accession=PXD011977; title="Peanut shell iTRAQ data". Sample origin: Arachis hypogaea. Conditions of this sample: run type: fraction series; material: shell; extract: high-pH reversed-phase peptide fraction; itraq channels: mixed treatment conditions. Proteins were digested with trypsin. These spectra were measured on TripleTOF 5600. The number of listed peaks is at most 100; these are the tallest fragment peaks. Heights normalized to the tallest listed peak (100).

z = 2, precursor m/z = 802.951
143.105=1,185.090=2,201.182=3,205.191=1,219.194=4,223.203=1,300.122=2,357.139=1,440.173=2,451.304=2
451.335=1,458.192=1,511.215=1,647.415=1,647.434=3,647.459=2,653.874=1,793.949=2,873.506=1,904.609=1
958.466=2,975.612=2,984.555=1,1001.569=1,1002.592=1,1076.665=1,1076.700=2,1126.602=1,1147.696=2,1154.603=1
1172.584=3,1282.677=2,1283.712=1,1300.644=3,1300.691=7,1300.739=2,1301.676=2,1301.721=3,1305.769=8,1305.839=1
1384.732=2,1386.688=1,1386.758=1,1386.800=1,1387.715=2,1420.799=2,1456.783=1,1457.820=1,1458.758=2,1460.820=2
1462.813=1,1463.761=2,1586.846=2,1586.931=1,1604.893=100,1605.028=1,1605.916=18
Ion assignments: 647.43 y3, 975.61 y6, 1076.67 y7, 1147.70 y8, 1305.77 y10, 1420.80 y11, 185.09 b2, 300.12 b3, 357.14 b4, 458.19 b5, 958.47 b10, 1154.60 b12, 440.17 b5-H2O, 511.22 b6-H2O, 793.95 precursor-H2O^2
Proposed sequence: [Acetyl]-AADGTATATRPVK[iTRAQ8plex] [0.99]
Molecular formula: C61[13C]7H117N20[15N]O23 | Share of listed intensity explained: 15% | Bonds covered: 8 of 12 | Protein match: Cupin type-2 domain-containing protein (Ahy_B06g081174, A0A444YKF2) | Protein positions: 2-14 | Measured neutral mass: 1603.887 Da | Residues the ladder does not order: A1-A2, A8-R10, P11-V12